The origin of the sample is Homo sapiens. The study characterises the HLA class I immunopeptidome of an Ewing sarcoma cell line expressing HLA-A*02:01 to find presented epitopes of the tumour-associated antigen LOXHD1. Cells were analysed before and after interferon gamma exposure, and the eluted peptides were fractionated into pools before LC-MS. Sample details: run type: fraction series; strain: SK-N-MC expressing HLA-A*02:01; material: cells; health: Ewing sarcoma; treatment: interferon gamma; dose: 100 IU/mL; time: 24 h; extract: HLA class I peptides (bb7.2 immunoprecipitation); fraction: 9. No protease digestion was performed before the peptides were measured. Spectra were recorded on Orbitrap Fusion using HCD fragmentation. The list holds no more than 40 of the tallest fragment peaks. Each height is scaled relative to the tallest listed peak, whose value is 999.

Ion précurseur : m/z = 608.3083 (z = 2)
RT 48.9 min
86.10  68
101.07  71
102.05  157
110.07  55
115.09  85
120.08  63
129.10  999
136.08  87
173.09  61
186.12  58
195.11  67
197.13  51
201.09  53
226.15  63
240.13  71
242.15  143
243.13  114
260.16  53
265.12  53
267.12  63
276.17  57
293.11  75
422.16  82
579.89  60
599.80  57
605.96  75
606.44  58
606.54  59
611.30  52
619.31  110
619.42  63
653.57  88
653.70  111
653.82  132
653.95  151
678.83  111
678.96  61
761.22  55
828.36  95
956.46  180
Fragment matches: 260.16 (y2+); 828.36 (b6+); 956.46 (b7+); 242.15 (y2-H2O+); 243.13 (y2-NH3+); 599.80 (parent-NH3++); 86.10 (imm(L/I)); 101.07 (imm(Q)); 102.05 (imm(E)); 120.08 (imm(F)); 136.08 (imm(Y))
Sequences that fit:
1. KMYEEFKQL: 90%
Elemental formula: C56H86N12O16S
Theoretical neutral mass: 1214.6005 Da
Mass error: +1.2 ppm
Cleavages seen: 2 of 8